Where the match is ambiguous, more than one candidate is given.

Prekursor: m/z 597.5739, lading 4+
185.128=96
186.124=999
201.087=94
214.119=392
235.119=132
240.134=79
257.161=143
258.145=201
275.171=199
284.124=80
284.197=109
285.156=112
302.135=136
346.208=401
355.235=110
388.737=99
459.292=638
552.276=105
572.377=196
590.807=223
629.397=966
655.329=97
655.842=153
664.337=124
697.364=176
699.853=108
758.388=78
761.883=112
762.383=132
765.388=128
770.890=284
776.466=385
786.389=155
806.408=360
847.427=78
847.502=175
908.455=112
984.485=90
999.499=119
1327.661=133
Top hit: NVAETIHPHPTLTEAFGILAQK
Conf.: 99%
Precursor mass error: +0.8 ppm; Intensity explained: 85%; Cleavages seen: 12 of 21; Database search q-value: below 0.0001; From protein: Dihydrolipoamide dehydrogenase (lpd-2, Q8KB36); Protein positions: 441-462; Protein's organism: Chlorobaculum tepidum; Neutral mass: 2386.266 Da
Peak labels: a2 186.124, y6 629.397, y4 459.292, y3 346.208, b2 214.119, y7 776.466, b15(2+) 806.408, b14(2+) 770.890, y2-NH3 258.145, y2 275.171, y5 572.377, b13-H2O(2+) 697.364, y8 847.502, b12(2+) 655.842, a3 257.161, int(AET) 302.135, int(HP) 235.119, b14-NH3(2+) 762.383, b7 765.388, b9 999.499, b3 285.156, b14-H2O(2+) 761.883, b17(2+) 908.455, int(GILA) 355.235, int(GIL) 284.197, y7(2+) 388.737, int(LA) 185.128, int(AE) 201.087, int(AET-H2O) 284.124

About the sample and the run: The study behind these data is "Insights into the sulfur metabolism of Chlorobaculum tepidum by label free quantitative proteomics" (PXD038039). Species sampled: Chlorobaculum tepidum TLS. Experimental condition: material: whole cell lysate; time: 40 hours post incubation. The proteins underwent trypsin digestion. MS2 fragmentation method: HCD.